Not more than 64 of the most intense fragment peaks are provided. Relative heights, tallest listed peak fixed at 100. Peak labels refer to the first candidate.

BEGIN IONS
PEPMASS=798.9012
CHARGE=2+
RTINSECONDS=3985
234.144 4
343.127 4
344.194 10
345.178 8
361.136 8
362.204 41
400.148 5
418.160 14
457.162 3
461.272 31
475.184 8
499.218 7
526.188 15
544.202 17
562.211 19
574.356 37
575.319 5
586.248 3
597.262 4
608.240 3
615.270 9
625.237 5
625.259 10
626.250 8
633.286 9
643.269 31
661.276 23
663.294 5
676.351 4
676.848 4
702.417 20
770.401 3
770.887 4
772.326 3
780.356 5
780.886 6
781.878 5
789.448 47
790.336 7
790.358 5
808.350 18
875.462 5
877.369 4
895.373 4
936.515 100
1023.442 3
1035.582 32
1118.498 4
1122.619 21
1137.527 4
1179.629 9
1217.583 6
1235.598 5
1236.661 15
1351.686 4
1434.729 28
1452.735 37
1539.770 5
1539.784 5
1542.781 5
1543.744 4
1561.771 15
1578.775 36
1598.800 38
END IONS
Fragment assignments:
- 234.144: y2 +SK
- 362.204: y3 +Q
- 461.272: y4 +V
- 574.356: y5 +L
- 702.417: y6 +Q
- 789.448: y7 +S
- 936.515: y8 +F
- 1035.582: y9 +V
- 1122.619: y10 +S
- 1179.629: y11 +G
- 1236.661: y12 +G
- 1351.686: y13 +D
- 676.351: y13++
- 1452.735: y14 +T
- 1539.770: y15 +S
- 361.136: b4
- 418.160: b5 +G
- 475.184: b6 +G
- 562.211: b7 +S
- 661.276: b8 +V
- 808.350: b9 +F
- 895.373: b10 +S
- 1023.442: b11 +Q
- 1235.598: b13 +LV
- 344.194: y3-H2O
- 345.178: y3-NH3
- 1434.729: y14-H2O
- 343.127: b4-H2O
- 400.148: b5-H2O
- 457.162: b6-H2O
- 544.202: b7-H2O
- 643.269: b8-H2O
- 790.336: b9-H2O
- 877.369: b10-H2O
- 1118.498: b12-H2O
- 1217.583: b13-H2O
- 633.286: a8
- 780.356: a9
- 676.848: y13++ iso1
Proposed sequence: GSTDGGSVFSQLVQSK, probability 0.99
Mods: none | Chemical formula: C67H109N19O26 | Bonds covered: 14 of 15 | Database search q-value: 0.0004 | Source protein: Capsid and scaffold protein (A0A6M4B771) | Observed mass: 1595.788 Da

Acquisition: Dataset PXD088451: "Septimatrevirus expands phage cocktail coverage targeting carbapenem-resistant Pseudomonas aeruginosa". Protease used: trypsin. Measurements were performed with timsTOF HT as the instrument.